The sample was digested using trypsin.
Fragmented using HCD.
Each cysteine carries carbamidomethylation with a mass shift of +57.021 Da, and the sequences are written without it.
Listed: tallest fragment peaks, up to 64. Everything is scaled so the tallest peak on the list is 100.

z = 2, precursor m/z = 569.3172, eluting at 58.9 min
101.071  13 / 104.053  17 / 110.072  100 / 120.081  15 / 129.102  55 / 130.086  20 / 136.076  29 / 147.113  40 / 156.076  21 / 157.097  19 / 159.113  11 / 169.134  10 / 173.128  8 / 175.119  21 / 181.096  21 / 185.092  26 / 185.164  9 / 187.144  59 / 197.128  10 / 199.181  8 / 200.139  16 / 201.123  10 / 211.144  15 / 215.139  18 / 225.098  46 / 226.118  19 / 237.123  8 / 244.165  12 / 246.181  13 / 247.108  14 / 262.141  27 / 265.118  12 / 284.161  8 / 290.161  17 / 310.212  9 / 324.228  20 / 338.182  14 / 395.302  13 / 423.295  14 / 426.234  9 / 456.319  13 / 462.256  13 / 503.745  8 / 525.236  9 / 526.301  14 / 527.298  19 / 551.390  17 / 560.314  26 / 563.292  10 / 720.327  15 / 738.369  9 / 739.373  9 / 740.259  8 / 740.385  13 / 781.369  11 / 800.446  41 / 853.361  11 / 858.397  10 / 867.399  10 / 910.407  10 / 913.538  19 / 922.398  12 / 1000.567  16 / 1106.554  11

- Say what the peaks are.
  147.113: y1 +K, 262.141: y2 +D, 462.256: y4 +SI, 800.446: y7 +PQI, 913.538: y8 +L, 1000.567: y9 +S, 225.098: b2 +HS, 338.182: b3 +L, 563.292: b5 +PQ, 129.102: y1-H2O, 130.086: y1-NH3, 560.314: precursor-H2O 2+, 426.234: int(SLPQ), 101.071: immonium Q, 110.072: immonium H

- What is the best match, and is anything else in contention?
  {"HSLPQISIDK": "99%"}

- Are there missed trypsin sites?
  There are none.